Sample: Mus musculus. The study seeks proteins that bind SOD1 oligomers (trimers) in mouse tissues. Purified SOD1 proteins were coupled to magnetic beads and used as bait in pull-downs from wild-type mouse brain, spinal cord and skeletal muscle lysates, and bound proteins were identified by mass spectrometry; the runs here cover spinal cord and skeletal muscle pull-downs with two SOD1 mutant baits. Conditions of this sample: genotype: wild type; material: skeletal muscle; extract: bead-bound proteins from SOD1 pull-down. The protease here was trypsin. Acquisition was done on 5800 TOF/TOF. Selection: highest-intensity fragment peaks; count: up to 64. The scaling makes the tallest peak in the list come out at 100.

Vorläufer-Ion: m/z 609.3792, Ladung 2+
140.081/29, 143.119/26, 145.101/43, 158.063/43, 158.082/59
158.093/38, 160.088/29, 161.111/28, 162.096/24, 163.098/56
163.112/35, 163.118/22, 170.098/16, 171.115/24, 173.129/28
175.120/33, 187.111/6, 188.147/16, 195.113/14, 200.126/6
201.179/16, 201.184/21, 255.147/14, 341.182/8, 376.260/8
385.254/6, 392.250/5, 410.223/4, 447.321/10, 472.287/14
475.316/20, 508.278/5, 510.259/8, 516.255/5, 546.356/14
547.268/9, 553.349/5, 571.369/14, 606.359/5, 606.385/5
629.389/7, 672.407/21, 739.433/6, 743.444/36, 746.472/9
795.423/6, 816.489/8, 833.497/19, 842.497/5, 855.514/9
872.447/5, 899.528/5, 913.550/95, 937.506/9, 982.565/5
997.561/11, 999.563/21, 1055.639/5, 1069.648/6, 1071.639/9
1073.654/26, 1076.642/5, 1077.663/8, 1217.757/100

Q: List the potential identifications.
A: (itraq8)-LGTLGSPLR (prob. 90%)

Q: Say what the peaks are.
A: y1-NH3 = 158.093, y1 = 175.120, y3 = 385.254, a2 = 447.321, y4 = 472.287, b2 = 475.316, y7 = 743.444, b5 = 746.472, b6 = 833.497, prec = 1217.757

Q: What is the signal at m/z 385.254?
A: The identity of the m/z 385.254 peak is y3: the last 3 residues (PLR), charge 1+.